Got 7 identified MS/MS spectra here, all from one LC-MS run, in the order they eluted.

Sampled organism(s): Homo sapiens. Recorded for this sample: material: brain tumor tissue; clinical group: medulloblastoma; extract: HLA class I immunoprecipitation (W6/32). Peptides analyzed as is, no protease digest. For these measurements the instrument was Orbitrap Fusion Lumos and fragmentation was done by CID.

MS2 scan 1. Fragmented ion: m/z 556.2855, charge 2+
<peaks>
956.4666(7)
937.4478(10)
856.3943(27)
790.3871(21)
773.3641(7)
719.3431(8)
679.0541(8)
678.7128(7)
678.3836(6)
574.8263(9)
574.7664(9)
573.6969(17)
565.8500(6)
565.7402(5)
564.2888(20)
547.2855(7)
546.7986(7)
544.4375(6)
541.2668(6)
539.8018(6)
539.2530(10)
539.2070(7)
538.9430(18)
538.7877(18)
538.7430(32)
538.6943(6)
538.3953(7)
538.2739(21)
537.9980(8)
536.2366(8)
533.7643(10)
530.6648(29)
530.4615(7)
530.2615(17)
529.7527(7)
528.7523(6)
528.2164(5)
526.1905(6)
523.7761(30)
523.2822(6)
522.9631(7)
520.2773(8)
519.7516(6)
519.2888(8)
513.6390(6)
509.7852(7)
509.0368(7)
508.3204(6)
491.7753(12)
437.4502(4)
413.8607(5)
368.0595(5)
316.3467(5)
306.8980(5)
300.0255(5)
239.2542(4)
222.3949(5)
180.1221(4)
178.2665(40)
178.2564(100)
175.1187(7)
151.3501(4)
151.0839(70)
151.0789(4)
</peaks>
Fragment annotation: y1 (175.1187); p-H2O++ (547.2855); y5 (564.2888); b6 (719.3431); b7-NH3 (773.3641); b7 (790.3871); y7 (856.3943); b8 (937.4478)
Potential peptides:
#1 RVYEGNAFR (90%)
Modified residues: none | Precursor error: -0.5 ppm

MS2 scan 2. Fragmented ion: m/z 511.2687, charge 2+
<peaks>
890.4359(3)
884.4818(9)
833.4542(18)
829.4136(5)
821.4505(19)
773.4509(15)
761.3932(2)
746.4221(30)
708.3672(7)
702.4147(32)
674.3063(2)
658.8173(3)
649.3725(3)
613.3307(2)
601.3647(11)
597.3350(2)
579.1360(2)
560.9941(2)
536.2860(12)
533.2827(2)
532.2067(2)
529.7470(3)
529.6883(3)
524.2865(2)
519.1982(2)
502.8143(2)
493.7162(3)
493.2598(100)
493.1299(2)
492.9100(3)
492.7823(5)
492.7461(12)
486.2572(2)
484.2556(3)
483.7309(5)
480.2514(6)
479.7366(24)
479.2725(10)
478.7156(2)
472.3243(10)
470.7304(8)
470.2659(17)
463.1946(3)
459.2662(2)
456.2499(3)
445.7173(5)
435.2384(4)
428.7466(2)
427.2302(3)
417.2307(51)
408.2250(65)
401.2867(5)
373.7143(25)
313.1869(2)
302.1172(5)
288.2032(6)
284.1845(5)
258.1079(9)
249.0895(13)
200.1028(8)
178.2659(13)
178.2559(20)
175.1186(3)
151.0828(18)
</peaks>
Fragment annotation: y1 (175.1186); b2 (249.0895); y2 (288.2032); b3-H2O (302.1172); y3 (401.2867); y8-H2O++ (428.7466); y4 (472.3243); p-CH4SO++ (479.2725); b5-H2O (532.2067); y5 (601.3647); y6 (702.4147); y7 (773.4509); b8-H2O (829.4136)
Potential peptides:
#1 M(+15.99)TATEALLR (99%)
Modified residues: oxidation on M1 | Precursor error: -4.4 ppm

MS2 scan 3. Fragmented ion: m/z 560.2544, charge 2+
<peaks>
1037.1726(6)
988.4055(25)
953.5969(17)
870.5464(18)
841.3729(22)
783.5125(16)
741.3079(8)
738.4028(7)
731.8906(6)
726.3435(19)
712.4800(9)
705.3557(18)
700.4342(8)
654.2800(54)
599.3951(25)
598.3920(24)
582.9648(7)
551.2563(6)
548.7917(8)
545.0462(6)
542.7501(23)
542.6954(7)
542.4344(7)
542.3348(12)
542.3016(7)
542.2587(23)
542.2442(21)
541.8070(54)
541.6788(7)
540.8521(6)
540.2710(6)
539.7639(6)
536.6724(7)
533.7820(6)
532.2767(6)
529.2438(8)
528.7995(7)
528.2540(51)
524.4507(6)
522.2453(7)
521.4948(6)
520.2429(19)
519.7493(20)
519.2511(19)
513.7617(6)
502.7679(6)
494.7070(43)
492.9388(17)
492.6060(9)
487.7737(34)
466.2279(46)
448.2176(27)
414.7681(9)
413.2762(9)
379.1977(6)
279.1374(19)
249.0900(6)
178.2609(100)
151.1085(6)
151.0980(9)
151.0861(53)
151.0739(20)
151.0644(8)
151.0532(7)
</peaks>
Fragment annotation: y2 (279.1374); b3 (379.1977); b4-H2O (448.2176); b4 (466.2279); b8++ (494.7070); p-CH4SO++ (528.2540); y5 (654.2800); b6 (726.3435); y6 (741.3079); b7 (841.3729); b8 (988.4055)
Potential peptides:
#1 KSYSPYDM(+15.99)L (99%)
Modified residues: oxidation on M8 | Precursor error: -1.0 ppm

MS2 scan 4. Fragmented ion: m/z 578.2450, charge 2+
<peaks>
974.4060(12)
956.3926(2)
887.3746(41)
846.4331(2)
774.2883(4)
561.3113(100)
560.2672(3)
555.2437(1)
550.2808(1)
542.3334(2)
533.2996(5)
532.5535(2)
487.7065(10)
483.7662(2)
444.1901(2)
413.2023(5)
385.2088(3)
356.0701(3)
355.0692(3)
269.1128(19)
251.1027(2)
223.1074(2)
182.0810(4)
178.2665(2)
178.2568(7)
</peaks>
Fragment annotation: y1 (182.0810); y2-H2O (251.1027); y2 (269.1128); b6 (774.2883); b7 (887.3746); b8-H2O (956.3926); b8 (974.4060)
Potential peptides:
#1 (-17.03)-QEEQEFLSY (90%)
Modified residues: cyclisation to pyroglutamate on the N-terminus | Precursor error: -1.2 ppm

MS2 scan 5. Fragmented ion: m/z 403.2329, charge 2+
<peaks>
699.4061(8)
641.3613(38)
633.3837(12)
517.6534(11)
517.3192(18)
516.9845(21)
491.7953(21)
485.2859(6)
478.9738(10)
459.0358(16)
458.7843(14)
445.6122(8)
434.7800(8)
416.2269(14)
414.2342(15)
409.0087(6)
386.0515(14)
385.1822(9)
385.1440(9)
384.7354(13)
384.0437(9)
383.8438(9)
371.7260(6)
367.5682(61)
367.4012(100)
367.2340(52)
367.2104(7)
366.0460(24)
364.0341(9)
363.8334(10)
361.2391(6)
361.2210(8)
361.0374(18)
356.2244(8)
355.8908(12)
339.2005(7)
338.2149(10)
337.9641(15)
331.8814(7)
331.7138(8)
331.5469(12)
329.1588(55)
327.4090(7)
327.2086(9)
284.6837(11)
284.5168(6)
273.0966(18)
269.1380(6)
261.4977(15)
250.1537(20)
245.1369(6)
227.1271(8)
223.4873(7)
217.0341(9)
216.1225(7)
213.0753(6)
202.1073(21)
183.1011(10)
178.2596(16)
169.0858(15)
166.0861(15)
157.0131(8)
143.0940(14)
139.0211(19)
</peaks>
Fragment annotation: b5 (414.2342); y7 (633.3837); b8 (641.3613)
Potential peptides:
#1 TAAAVGAVF-(-0.98) (90%)
Modified residues: amidation on the C-terminus | Precursor error: +2.3 ppm

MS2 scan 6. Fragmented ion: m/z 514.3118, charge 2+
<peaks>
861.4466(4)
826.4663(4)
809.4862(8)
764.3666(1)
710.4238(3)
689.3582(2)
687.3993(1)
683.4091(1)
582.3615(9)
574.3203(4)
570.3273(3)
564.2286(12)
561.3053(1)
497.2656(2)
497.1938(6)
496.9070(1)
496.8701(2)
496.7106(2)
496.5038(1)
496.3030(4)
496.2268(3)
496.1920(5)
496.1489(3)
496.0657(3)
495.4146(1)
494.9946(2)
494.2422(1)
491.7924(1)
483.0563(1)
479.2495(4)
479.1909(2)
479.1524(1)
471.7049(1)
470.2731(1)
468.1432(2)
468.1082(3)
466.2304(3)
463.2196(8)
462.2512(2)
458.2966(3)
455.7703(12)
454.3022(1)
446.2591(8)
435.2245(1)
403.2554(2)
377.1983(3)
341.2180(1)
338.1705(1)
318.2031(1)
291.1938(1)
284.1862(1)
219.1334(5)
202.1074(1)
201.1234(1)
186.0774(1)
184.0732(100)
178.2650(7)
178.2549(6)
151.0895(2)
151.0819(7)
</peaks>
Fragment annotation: y2-H2O (201.1234); y2 (219.1334); y3 (318.2031); b3 (341.2180); y4 (446.2591); b4 (454.3022); y5 (574.3203); b5 (582.3615); y6 (687.3993); b6 (710.4238); b7 (809.4862)
Potential peptides:
#1 VQILQQVTV (90%)
Modified residues: none | Precursor error: +1.7 ppm

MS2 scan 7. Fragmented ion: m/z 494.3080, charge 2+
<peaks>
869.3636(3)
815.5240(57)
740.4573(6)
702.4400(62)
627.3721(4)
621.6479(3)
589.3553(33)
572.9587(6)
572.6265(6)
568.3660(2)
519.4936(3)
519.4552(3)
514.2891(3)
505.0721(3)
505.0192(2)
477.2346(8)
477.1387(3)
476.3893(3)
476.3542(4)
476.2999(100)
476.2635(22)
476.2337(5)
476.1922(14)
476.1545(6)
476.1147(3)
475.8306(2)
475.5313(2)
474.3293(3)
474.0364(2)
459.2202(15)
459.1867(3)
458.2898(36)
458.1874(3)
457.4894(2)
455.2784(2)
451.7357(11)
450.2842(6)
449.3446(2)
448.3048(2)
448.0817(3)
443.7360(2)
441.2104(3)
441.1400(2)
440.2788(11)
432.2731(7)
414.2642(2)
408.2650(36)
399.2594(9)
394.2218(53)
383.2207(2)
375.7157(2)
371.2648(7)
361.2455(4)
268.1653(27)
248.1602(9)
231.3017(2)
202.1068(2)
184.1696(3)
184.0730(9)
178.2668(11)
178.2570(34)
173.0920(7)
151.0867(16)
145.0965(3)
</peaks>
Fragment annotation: a2 (145.0965); b2 (173.0920); y2 (248.1602); b3-H2O (268.1653); y3 (361.2455); a4 (371.2648); b4 (399.2594); y7++ (408.2650); y4 (474.3293); b5 (514.2891); y5 (589.3553); b6 (627.3721); y6 (702.4400); b7 (740.4573); y7 (815.5240)
Potential peptides:
#1 ATIIDILTK (99%)
Modified residues: none | Precursor error: +0.3 ppm